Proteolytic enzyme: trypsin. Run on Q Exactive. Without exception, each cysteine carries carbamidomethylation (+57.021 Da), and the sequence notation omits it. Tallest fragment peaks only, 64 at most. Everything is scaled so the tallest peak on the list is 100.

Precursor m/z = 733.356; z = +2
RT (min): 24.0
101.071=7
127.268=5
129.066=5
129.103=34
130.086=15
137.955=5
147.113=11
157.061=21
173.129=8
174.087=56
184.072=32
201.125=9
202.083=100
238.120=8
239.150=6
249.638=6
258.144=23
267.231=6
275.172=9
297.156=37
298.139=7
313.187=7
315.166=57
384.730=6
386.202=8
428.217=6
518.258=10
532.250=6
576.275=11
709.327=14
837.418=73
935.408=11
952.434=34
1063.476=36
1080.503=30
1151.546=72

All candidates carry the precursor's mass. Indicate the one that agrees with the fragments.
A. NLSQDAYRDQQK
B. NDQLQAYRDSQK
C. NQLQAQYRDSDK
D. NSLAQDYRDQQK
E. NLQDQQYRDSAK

The answer is D.

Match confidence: 99%
Peaks accounted for:
| m/z | ion |
|---|---|
| 147.113 | y1 +K |
| 275.172 | y2 +Q |
| 518.258 | y4 +DQ |
| 837.418 | y6 +YR |
| 952.434 | y7 +D |
| 1080.503 | y8 +Q |
| 1151.546 | y9 +A |
| 576.275 | y9++ |
| 202.083 | b2 +NS |
| 315.166 | b3 +L |
| 386.202 | b4 +A |
| 1063.476 | b9 |
| 532.250 | b9++ |
| 129.103 | y1-H2O |
| 130.086 | y1-NH3 |
| 258.144 | y2-NH3 |
| 935.408 | y7-NH3 |
| 184.072 | b2-H2O |
| 297.156 | b3-H2O |
| 298.139 | b3-NH3 |
| 174.087 | a2 |
| 173.129 | internal-SL-CO |
| 201.125 | internal-SL |
| 313.187 | internal-LAQ |
| 101.071 | imm. Q |